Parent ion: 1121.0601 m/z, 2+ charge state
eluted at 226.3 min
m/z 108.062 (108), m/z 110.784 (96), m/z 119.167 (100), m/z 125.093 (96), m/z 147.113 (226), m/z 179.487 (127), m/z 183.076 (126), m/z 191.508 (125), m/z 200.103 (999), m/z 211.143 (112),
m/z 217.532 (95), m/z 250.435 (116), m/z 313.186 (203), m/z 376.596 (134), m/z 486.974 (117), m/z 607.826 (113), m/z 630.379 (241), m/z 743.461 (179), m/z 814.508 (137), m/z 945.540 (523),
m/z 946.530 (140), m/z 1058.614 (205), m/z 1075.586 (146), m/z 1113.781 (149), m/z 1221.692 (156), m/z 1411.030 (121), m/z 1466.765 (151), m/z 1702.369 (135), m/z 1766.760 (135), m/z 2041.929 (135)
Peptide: AQLSNDFDEYIMAIEQIIK
Probability: 99%
Formula: C100H157N23O33S; Theoretical neutral mass: 2240.1035 Da; Bond coverage: 9 of 18; Precursor neutral mass: 2240.106 Da; Residues whose order the peaks leave open: A1-Q2, S4-E9, E15-I18
Assignments: y(1)+ (147.113), b(2)-NH3+ (183.076), b(2)+ (200.103), b(3)+ (313.186), y(5)+ (630.379), y(6)+ (743.461), y(7)+ (814.508), y(8)+ (945.540), y(9)+ (1058.614), y(10)+ (1221.692)

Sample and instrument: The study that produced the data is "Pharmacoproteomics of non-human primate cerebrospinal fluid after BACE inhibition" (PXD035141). The sample comes from Macaca mulatta. Sample conditions: material: cerebrospinal fluid. Enzyme used for proteolysis: trypsin. Instrument = Q Exactive; fragmentation = HCD.